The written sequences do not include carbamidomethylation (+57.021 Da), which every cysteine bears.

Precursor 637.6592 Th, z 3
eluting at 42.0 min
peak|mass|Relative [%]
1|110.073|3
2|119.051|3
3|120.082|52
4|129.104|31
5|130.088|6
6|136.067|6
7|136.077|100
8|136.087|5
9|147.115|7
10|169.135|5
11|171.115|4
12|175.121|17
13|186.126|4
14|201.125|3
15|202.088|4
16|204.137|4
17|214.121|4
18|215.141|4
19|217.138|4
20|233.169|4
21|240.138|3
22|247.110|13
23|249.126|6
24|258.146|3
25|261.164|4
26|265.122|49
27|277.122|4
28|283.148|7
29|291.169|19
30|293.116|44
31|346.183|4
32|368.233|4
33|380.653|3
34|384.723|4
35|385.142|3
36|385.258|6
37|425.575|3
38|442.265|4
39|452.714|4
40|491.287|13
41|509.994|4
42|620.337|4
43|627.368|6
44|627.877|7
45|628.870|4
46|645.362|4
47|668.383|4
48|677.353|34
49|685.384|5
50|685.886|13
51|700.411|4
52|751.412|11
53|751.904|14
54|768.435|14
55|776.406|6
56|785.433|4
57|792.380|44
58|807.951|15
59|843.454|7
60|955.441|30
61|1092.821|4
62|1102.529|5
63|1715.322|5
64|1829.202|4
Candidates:
- KEKYFLFYDGETVSGK: confident, 99%
Modified residues: none | Mass error: +5.0 ppm | Intensity explained: 52% | Bond coverage: 10 of 15 | Source protein: Vacuolar protein sorting-associated protein 26B (VPS26B, Q4G0F5) | Residues the ladder does not order: K1-E2, K3-L6, T12-V13
Fragment annotation: {"120.082": "immonium F", "129.104": "y1-H2O", "130.088": "y1-NH3", "136.077": "immonium Y", "147.115": "y1", "186.126": "y2-H2O", "201.125": "int. TV", "204.137": "y2", "233.169": "int. FL-CO", "240.138": "b2-H2O", "258.146": "b2", "261.164": "int. FL", "291.169": "y3", "368.233": "b3-H2O", "491.287": "y5", "620.337": "y6", "677.353": "y7", "792.380": "y8", "955.441": "y9", "1102.529": "y10"}

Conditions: The analysed material came from Homo sapiens. The proteins underwent trypsin digestion. Which fragmentation method? HCD.